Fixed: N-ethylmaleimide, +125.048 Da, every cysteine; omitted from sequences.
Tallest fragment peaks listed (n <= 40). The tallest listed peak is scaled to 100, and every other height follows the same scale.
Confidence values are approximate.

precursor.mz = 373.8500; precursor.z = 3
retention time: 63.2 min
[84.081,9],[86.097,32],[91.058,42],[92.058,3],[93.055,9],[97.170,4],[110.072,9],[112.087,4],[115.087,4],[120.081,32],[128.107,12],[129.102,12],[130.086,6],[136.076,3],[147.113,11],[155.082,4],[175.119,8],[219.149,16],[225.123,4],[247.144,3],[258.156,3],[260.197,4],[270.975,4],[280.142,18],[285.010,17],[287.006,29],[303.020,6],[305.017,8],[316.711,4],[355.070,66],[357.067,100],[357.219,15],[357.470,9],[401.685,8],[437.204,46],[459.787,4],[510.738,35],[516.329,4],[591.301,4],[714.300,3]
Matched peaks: y1 +R = 175.119, y3++ +CR = 280.142, y6++ +AGD = 401.685, y7++ +A = 437.204, y8++ +F = 510.738, b2 +VF = 247.144, y5-NH3 = 714.300, a2 = 219.149, immonium R-NH3 = 112.087, immonium F = 120.081
Possible sequences:
1) VFAAGDCRR, 99%
PTMs: only the fixed ones | Molecular formula: C47H74N16O14S | Calculated monoisotopic mass: 1118.5291 Da | Precursor mass error: -0.8 ppm

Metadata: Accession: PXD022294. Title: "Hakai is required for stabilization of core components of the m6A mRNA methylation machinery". Derived from Drosophila melanogaster. Experimental condition: strain: S2R+; material: cells; genotype: control knockdown (lacZ dsRNA). The peptides come from proteins digested with trypsin. Acquisition: HCD on Q Exactive Plus.